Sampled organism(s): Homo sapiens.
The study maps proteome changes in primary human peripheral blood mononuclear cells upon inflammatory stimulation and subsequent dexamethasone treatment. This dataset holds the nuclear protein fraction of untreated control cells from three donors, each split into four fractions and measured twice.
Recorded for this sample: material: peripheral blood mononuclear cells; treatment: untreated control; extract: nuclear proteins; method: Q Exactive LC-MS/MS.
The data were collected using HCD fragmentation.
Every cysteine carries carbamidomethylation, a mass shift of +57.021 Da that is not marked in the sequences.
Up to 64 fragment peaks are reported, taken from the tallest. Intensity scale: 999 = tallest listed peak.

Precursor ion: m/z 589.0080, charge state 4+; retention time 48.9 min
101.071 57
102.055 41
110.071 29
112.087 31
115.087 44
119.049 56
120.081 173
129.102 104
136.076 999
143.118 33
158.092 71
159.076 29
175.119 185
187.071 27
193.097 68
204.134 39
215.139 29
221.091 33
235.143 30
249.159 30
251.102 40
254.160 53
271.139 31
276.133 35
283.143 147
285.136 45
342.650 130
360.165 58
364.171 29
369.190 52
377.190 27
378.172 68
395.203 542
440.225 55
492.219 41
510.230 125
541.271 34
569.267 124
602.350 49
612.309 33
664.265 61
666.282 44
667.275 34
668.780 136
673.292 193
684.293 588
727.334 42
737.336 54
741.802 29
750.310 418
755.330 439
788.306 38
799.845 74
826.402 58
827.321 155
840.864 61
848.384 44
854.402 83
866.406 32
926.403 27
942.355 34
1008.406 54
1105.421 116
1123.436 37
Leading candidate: PRDAEDAVYGRDGYDYDGYR, probability 99%
PTMs: none
Chemical formula: C101H141N29O37
Theoretical neutral mass: 2352.0043 Da
Precursor mass error: -0.6 ppm
Share of listed intensity explained: 78%
Source protein: Serine/arginine-rich splicing factor 1 (SRSF1, Q07955)
Observed mass: 2352.003 Da
Peak annotations: 175.119 y1 | 395.203 y3 | 510.230 y4 | 673.292 y5 | 1008.406 y8 | 1123.436 y9 | 668.780 y11++ | 750.310 y12++ | 799.845 y13++ | 254.160 b2 | 369.190 b3 | 440.225 b4 | 569.267 b5 | 285.136 b5++ | 684.293 b6 | 342.650 b6++ | 755.330 b7 | 378.172 b7++ | 854.402 b8 | 840.864 b15++ | 158.092 y1-NH3 | 377.190 y3-H2O | 492.219 y4-H2O | 1105.421 y9-H2O | 741.802 y12-NH3++ | 276.133 b5-H2O++ | 666.282 b6-H2O | 541.271 a5 | 727.334 a7 | 826.402 a8 | 159.076 internal DA-CO | 187.071 internal DA | 193.097 internal YG-CO | 221.091 internal YG | 102.055 Imm-E | 112.087 Imm-R-NH3 | 136.076 Imm-Y